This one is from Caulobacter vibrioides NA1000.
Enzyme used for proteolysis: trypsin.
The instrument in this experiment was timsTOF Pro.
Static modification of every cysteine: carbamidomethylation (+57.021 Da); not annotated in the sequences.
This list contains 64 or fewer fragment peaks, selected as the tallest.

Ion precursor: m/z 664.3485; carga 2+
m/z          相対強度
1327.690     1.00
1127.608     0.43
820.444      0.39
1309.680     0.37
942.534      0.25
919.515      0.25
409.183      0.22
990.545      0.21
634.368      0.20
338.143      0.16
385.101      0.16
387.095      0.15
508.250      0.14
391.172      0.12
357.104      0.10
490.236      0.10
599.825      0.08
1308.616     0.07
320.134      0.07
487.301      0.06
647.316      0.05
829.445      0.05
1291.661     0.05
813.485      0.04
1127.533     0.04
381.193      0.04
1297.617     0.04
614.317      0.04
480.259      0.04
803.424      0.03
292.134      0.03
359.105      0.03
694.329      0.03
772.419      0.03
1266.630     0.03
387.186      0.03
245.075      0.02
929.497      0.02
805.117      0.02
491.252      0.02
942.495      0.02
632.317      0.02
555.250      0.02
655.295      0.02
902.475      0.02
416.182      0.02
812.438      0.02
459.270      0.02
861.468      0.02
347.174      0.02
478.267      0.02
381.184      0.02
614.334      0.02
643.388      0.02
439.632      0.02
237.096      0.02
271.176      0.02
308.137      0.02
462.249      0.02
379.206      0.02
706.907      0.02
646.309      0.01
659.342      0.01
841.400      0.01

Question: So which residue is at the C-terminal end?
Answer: R, that is, arginine.

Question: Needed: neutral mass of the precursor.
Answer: By the relation M = (m/z − 1.00728) × 2, M is 1326.682 Da.

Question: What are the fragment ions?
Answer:
271.18 → y2-NH3
320.13 → b3-H2O
338.14 → b3
379.21 → int. AHAV
391.17 → b4-H2O
409.18 → b4
487.30 → y4
490.24 → b5-H2O
508.25 → b5
599.83 → y10^2+
634.37 → y5
694.33 → b6
803.42 → y6-NH3
820.44 → y6
841.40 → b7
902.48 → y7-NH3
919.52 → y7
990.55 → y8
1127.61 → y9
1327.69 → prec

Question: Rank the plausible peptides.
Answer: EAHAVWFQALR 99%

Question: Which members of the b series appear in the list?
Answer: b3, b4, b5, b6 and b7.

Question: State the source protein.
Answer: Acetyltransferase (CCNA_01531, A0A0H3C9M8), residues 37 to 47.